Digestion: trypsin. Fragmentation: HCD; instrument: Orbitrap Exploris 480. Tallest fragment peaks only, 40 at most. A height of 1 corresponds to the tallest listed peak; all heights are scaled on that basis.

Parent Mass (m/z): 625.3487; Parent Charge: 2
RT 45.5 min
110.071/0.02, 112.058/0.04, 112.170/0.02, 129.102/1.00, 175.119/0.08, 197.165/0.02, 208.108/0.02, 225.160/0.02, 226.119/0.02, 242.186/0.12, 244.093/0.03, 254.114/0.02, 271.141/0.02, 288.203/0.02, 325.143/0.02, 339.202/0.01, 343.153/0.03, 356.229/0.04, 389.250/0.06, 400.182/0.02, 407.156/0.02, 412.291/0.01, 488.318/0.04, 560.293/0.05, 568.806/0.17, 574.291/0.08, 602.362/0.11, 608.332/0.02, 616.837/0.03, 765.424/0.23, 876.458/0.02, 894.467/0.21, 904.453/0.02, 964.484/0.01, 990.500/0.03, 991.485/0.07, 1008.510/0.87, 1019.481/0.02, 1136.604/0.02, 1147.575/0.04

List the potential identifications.
LKNEYNVTIR
Certainty: firm
Alternative assignments: none

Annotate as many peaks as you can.
y1 175.119
y2 288.203
y3 389.250
y4 488.318
y5 602.362
y6 765.424
y7 894.467
y8 1008.510
y9 1136.604
y9(2+) 568.806
b2 242.186
b3 356.229
y7-18 876.458
y8-18 990.500
y8-17 991.485
y9-17(2+) 560.293
b2-17 225.160
b3-17 339.202
precursor-17(2+) 616.837
internal NE 244.093
internal NEY 407.156

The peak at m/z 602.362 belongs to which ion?
Peak m/z 602.362 -> y5: the last 5 residues (NVTIR), charge 1+.

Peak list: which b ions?
b2 and b3.